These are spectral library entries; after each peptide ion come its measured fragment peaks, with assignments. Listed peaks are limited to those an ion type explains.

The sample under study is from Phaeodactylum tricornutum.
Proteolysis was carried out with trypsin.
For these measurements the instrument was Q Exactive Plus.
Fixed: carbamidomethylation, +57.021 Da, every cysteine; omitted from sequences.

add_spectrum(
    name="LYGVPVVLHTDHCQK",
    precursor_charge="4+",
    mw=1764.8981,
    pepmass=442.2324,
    mz=np.array([136.07, 129.10, 249.16, 147.11, 296.20, 788.33, 463.20, 130.09, 572.26, 925.39, 569.27, 258.14, 519.74, 618.81, 667.33, 454.20, 435.20, 334.17]),
    abundance=np.array([999, 691, 317, 230, 219, 185, 175, 160, 159, 157, 148, 104, 104, 99, 99, 98, 97, 81]),
    annotation=["imm Y", "y1-18", "a2", "y1", "internal VPV", "y6", "y7^2", "y1-17", "y4", "y7", "y9^2", "y2-17", "y8^2", "y10^2", "y11^2", "y7-18^2", "y3", "b3"]
)
Assignment confidence: 99%

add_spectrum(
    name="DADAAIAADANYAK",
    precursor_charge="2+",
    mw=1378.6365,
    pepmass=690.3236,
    mz=np.array([129.10, 302.10, 136.08, 823.39, 187.07, 159.08, 373.13, 444.17, 258.11, 147.11, 936.48, 752.35, 201.12, 130.09, 566.29, 1007.52, 329.14]),
    abundance=np.array([999, 701, 636, 513, 511, 464, 460, 441, 382, 358, 332, 282, 278, 277, 247, 164, 158]),
    annotation=["y1-18", "b3", "imm Y", "y8", "b2", "a2", "b4", "b5", "internal ADA", "y1", "y9", "y7", "y2-17", "y1-17", "y5", "y10", "internal ADAA"]
)
Assignment confidence: 99%

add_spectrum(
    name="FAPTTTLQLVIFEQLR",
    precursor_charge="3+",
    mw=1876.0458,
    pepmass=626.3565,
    mz=np.array([805.46, 692.37, 904.52, 545.30, 191.12, 642.34, 1017.61, 175.12, 416.26, 219.11, 185.16, 860.45, 1145.66, 242.15, 213.16, 199.11, 601.30, 233.16, 401.20, 288.20, 514.29, 619.31, 261.16, 973.53, 171.11]),
    abundance=np.array([999, 830, 365, 327, 257, 248, 204, 197, 169, 110, 96, 94, 83, 73, 66, 63, 63, 63, 63, 61, 55, 51, 51, 48, 44]),
    annotation=["y6", "y5", "y7", "y4", "a2", "internal PTTTLQ", "y8", "y1", "y3", "b2", "internal LV-28", "b8", "y9", "internal LQ", "internal LV", "internal PT", "b6-18", "internal IF-28", "internal PTTT", "y2", "internal PTTTL", "b6", "internal IF", "b9", "internal PT-28"]
)
Assignment confidence: 99%

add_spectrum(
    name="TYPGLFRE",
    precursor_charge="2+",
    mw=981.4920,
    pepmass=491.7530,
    mz=np.array([70.07, 237.12, 718.38, 86.10, 621.33, 359.70, 136.08, 120.08, 155.08, 564.31, 84.04, 74.06, 451.23, 127.09, 265.12, 102.05, 268.16]),
    abundance=np.array([999, 988, 535, 458, 419, 394, 278, 198, 186, 102, 91, 86, 76, 74, 62, 61, 59]),
    annotation=["imm P", "a2", "y6", "imm L/I", "y5", "y6^2", "imm Y", "imm F", "internal PG", "y4", "imm E-18", "a1", "y3", "internal PG-28", "b2", "imm E", "internal PGL"]
)
Assignment confidence: 98%

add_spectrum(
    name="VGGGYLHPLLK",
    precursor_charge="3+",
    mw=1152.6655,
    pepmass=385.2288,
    mz=np.array([86.10, 129.10, 136.08, 84.08, 147.11, 470.33, 110.07, 157.10, 130.09, 260.20, 211.14, 183.15, 115.05, 607.39, 373.28, 324.23, 251.15, 214.12]),
    abundance=np.array([999, 852, 536, 325, 280, 253, 212, 203, 196, 171, 136, 81, 69, 60, 59, 56, 55, 48]),
    annotation=["imm L/I", "a2", "imm Y", "imm K-17", "y1", "y4", "imm H", "b2", "y1-17", "y2", "internal PL", "internal PL-28", "internal GG", "y5", "y3", "internal PLL", "internal LH", "b3"]
)
Assignment confidence: 99%